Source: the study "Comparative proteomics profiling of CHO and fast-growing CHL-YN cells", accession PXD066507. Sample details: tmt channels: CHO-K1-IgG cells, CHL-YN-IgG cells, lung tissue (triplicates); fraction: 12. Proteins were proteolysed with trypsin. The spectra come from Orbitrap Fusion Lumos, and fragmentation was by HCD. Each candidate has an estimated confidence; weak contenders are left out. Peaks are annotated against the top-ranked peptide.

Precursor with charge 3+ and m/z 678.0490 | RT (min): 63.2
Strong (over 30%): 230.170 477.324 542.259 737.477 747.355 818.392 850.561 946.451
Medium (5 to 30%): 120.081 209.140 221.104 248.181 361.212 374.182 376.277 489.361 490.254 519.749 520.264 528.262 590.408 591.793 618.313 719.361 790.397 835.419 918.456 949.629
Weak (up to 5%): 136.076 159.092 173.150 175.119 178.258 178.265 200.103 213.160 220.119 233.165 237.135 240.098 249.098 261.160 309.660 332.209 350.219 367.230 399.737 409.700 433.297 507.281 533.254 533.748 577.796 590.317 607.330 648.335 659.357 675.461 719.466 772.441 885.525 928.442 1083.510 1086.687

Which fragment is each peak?
y1 +K(+229.16) 376.277 | y2 +T 477.324 | y3 +L 590.408 | y4 +F 737.477 | y5 +L 850.561 | y6 +V 949.629 | y7 +H 1086.687 | b1 +(+229.16)-M 361.212 | b2 +E 490.254 | b3 +Q 618.313 | b4 +E 747.355 | b5 +A 818.392 | b6 +Q 946.451 | b7 +H 1083.510 | b7^2 542.259 | b8^2 +V 591.793 | b9^2 +L 648.335 | y4-18 719.466 | b6-18 928.442 | b7-18^2 533.254 | b7-17^2 533.748 | a3 590.317 | a4 719.361 | a5 790.397 | a6 918.456 | internal AQ 200.103 | internal HV-28 209.140 | internal VL 213.160 | internal LF-28 233.165 | internal HV 237.135 | internal LF 261.160 | internal HVL 350.219 | imm. F 120.081 | intact tag 230.170

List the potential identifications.
(+229.16)-MEQEAQHVLFLTK(+229.16) (confident)
Likely co-fragmented peptide: (+229.16)-VDQSILTGESVSVIK(+229.16), charge 3, m/z 678.40; its peaks: y2 489.361 | b4 659.357 | y4 675.461 | b5 772.441 | b6 885.525